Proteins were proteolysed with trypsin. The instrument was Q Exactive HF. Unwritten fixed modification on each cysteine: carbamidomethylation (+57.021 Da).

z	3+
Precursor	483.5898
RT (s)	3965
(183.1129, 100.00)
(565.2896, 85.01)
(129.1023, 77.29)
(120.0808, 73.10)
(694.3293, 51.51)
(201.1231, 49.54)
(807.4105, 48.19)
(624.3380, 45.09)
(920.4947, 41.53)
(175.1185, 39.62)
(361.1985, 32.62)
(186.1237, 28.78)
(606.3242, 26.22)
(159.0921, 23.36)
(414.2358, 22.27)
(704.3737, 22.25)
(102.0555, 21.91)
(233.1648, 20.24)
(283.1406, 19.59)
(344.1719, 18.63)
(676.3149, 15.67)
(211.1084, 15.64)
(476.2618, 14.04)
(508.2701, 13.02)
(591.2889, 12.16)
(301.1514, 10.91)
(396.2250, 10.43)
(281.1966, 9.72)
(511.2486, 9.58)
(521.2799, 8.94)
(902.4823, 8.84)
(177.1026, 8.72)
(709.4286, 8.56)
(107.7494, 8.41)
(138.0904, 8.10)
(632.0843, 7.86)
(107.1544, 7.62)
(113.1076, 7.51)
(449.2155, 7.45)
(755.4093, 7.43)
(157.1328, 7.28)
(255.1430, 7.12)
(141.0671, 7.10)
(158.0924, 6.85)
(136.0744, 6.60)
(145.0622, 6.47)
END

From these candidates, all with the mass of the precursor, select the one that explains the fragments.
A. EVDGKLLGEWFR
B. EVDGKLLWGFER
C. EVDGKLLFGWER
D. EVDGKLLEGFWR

The answer is EVDGKLLEGFWR, option D.

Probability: 99%
Fragment annotation:
m/z 102.0555: a1
m/z 120.0808: immonium F
m/z 158.0924: y1-NH3
m/z 159.0921: immonium W
m/z 175.1185: y1
m/z 186.1237: internal GK
m/z 201.1231: a2
m/z 211.1084: b2-H2O
m/z 301.1514: internal DGK
m/z 344.1719: y2-NH3
m/z 361.1985: y2
m/z 414.2358: internal DGKL
m/z 508.2701: y3
m/z 511.2486: b5-H2O
m/z 565.2896: y4
m/z 624.3380: b6-H2O
m/z 676.3149: y5-H2O
m/z 694.3293: y5
m/z 807.4105: y6
m/z 902.4823: y7-H2O
m/z 920.4947: y7